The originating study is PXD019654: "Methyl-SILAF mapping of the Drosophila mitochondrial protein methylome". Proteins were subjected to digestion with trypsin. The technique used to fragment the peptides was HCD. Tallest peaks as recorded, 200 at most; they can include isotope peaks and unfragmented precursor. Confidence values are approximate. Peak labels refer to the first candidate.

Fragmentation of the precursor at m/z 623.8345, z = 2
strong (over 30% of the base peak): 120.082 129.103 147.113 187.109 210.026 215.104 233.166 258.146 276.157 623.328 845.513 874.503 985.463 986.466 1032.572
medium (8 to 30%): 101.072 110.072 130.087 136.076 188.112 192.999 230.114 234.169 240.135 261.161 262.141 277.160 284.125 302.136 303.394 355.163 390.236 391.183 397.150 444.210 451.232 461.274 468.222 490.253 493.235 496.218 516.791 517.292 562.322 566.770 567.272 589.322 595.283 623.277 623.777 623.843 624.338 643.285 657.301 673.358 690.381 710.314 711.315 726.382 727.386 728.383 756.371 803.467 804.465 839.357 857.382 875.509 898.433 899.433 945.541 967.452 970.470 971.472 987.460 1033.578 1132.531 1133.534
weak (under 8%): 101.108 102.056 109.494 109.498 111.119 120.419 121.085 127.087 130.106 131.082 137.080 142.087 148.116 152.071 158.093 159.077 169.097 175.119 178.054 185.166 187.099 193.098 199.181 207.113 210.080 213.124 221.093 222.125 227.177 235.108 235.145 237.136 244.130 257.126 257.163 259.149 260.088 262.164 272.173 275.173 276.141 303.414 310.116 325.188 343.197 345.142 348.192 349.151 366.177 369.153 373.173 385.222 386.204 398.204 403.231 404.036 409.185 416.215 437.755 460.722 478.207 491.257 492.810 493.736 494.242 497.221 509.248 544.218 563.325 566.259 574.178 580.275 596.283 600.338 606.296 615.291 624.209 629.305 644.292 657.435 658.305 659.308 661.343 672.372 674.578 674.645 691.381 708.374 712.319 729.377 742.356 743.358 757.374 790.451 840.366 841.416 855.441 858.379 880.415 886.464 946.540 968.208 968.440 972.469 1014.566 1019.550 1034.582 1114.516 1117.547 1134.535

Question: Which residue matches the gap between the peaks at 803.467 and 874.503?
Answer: The difference is 71.036, which corresponds to alanine (A), residue mass 71.037.

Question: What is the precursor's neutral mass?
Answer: (m/z − 1.00728) × 2 = 1245.654 Da.

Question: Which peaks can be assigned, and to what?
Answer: y1 +K at 147.113, y2 +D at 262.141, y3 +K at 390.236, y4 +A at 461.274, y5 +T at 562.322, y6 +Q at 690.381, y7 +L at 803.467, y8 +A at 874.503, y8^2+ at 437.755, y9 +A at 945.541, y10 +S at 1032.572, y10^2+ at 516.791, b2 +DV at 215.104, b3 +S at 302.136, b4 +A at 373.173, b5 +A at 444.210, y1-H2O at 129.103, y1-NH3 at 130.087, y2-H2O at 244.130, y6-H2O at 672.372, y6-NH3 at 673.358, y10-H2O at 1014.566, b3-H2O at 284.125, b4-H2O at 355.163, a2 at 187.109, a5 at 416.215, precursor^2+ at 623.843, SAA internal at 230.114, VSA-H2O internal at 240.135, VSA internal at 258.146, LQT-H2O internal at 325.188, LQT internal at 343.197, imm Q at 101.072, imm K at 101.108, y1-H2O M+1 at 130.106, y1 M+1 at 148.116, a2 M+1 at 188.112, VSA internal M+1 at 259.149, y10^2+ M+1 at 517.292, y5 M+1 at 563.325, y6 M+1 at 691.381, y7 M+1 at 804.465, y8 M+1 at 875.509, y9 M+1 at 946.540, y10 M+1 at 1033.578, y10 M+2 at 1034.582

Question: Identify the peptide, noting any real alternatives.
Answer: DVSAALQTAKDK
P(correct): 0.90
Likely interfering peptide: IFSGDHVVDEK (2+), giving b2 at 261.161, y2 at 276.157, b3 at 348.192, y3 at 391.183, y4 at 490.253, y5 at 589.322, b6 at 657.301, y6 at 726.382, b7 at 756.371, b8 at 855.441, y8 at 898.433, b9 at 970.470, y9 at 985.463, y10 at 1132.531